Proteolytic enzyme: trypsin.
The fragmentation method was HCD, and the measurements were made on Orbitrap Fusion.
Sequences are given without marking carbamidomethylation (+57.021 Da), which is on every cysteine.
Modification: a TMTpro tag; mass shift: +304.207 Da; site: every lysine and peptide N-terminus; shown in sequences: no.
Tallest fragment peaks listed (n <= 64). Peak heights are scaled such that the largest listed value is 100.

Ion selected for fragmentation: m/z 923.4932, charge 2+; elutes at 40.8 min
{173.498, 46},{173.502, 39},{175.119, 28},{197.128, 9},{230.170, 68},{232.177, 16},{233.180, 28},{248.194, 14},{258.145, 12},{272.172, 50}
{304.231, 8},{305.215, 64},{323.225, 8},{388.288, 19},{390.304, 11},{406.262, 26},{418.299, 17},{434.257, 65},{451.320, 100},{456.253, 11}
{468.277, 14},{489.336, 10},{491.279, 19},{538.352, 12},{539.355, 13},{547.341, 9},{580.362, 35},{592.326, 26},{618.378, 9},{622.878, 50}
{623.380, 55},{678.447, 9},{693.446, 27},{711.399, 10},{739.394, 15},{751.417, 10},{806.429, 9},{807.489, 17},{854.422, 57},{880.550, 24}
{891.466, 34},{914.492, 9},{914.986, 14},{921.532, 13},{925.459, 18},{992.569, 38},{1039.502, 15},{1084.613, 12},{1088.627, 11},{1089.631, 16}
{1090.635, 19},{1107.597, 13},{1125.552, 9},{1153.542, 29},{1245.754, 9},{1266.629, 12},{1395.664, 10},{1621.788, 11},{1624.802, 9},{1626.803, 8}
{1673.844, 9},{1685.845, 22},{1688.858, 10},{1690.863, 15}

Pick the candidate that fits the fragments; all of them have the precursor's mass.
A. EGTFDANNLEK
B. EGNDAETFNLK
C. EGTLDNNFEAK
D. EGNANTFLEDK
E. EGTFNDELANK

A

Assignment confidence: 0.99
Ion assignments: tag ion = 305.215, a1 = 406.262, b1 = 434.257, y1 = 451.320, b2 = 491.279, y2 = 580.362, b3 = 592.326, y3 = 693.446, a4 = 711.399, b4 = 739.394, y4 = 807.489, b5 = 854.422, parent-H2O^2+ = 914.492, parent-NH3^2+ = 914.986, y5 = 921.532, b6 = 925.459, y6 = 992.569, b7 = 1039.502, y7 = 1107.597, a8 = 1125.552, b8 = 1153.542, b9 = 1266.629, b10 = 1395.664